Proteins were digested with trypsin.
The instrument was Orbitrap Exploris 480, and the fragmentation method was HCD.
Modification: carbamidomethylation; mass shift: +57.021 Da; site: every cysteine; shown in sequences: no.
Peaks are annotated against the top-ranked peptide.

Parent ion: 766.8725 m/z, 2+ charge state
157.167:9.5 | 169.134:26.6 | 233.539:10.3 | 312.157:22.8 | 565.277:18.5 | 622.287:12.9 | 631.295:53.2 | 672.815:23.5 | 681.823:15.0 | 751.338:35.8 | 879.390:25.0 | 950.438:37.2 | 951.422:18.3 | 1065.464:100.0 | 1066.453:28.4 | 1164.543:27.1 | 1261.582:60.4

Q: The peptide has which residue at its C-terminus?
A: Arginine [R].

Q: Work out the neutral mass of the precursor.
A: (m/z − 1.00728) × 2 = 1531.730 Da.

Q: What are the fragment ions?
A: 1065.46: y9 | 1261.58: y11 | 631.30: y11(2+) | 950.44: y8 | 751.34: y6 | 1164.54: y10 | 879.39: y7 | 672.82: y12-H2O(2+) | 312.16: internal PVD | 565.28: y4 | 681.82: y12(2+) | 622.29: y11-H2O(2+)

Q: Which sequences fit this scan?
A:
1. IGTPVDAQADDFQR	99%

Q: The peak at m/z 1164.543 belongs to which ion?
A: At m/z 1164.543: y10, corresponding to the last 10 residues (VDAQADDFQR), charge 1+.